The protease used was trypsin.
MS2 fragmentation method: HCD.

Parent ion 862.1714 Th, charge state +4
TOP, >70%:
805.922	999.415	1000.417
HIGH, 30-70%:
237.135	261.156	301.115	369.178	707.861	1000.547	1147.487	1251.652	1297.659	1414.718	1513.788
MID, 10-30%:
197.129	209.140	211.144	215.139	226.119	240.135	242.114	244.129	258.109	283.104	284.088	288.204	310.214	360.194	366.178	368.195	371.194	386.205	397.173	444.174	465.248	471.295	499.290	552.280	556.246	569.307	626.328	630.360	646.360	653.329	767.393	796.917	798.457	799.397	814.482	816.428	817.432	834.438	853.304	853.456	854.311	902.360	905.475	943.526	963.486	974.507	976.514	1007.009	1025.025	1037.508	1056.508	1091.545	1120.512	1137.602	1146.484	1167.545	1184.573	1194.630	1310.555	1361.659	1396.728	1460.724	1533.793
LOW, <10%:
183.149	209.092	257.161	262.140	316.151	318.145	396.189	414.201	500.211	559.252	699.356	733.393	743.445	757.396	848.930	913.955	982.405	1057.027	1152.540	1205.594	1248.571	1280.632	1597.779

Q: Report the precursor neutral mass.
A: 3444.656 Da, i.e. (m/z − 1.00728) × 4.

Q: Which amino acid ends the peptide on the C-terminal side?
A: K = lysine.

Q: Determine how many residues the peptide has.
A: It contains 31 residues.

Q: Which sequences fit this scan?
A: KQEIFSTAADNQTSVEVHVLQGERPM[+15.9949]ASDNK
Estimated probability: 0.99

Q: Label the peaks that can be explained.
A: 261.156 is y2, 1297.659 is y12-CH4SO, 369.178 is b3-NH3, 1361.659 is y12, 905.475 is b8, 1091.545 is b10, 499.290 is b4, 1396.728 is y13-CH4SO, 646.360 is b5, 834.438 is b7, 1056.508 is y10-CH4SO, 1533.793 is y14-CH4SO, 240.135 is b2-NH3, 799.397 is y14²⁺, 1184.573 is y11-CH4SO, 386.205 is b3, 368.195 is b3-H2O, 767.393 is y14-CH4SO²⁺, 244.129 is y2-NH3, 1025.025 is y19-CH4SO²⁺, 816.428 is b7-H2O, 1120.512 is y10, 1460.724 is y13, 976.514 is b9, 471.295 is a4, 1248.571 is y11, 733.393 is b6, 1057.027 is y19²⁺, 1205.594 is b11, 257.161 is b2, 848.930 is y15²⁺, 1597.779 is y14

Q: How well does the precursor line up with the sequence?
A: The error is -0.4 ppm relative to the theoretical m/z of 862.1718.

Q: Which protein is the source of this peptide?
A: Chaperone protein DnaK (dnaK, Q8KEP3), residues 415 to 445.

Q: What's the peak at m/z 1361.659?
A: m/z 1361.659 is assigned as y12, that is, the last 12 residues (LQGERPMASDNK), charge 1+.